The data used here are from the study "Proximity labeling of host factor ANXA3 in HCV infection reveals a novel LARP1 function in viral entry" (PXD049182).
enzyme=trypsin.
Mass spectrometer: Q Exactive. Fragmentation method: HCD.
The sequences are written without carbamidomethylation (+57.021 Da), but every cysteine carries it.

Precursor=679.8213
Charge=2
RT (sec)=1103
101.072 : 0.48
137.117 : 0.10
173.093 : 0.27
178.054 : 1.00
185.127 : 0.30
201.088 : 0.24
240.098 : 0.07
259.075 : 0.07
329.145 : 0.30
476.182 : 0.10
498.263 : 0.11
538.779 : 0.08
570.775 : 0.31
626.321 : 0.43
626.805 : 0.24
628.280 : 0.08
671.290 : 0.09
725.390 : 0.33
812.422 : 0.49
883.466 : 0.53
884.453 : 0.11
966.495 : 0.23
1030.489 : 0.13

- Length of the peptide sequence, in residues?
  12 residues.

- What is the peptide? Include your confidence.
    AEQM[+15.9949]ASVQNAQR[+10.0083]: 0.99

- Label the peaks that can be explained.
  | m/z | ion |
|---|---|
| 101.072 | imm. Q |
| 173.093 | a2 |
| 185.127 | y1 |
| 201.088 | b2 |
| 329.145 | b3 |
| 476.182 | b4 |
| 498.263 | y4 |
| 570.775 | y10-18^2 |
| 626.321 | y5 |
| 725.390 | y6 |
| 812.422 | y7 |
| 883.466 | y8 |
| 966.495 | y9-64 |
| 1030.489 | y9 |

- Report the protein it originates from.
  Tight junction protein 2 (TJP2, Q9UDY2, Homo sapiens), residues 665 to 676.

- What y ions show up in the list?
  y1, y4, y5, y6, y7, y8 and y9.

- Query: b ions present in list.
  b2, b3 and b4.

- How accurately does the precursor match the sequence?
  The calculated m/z is 679.8215, so the error is -0.2 ppm.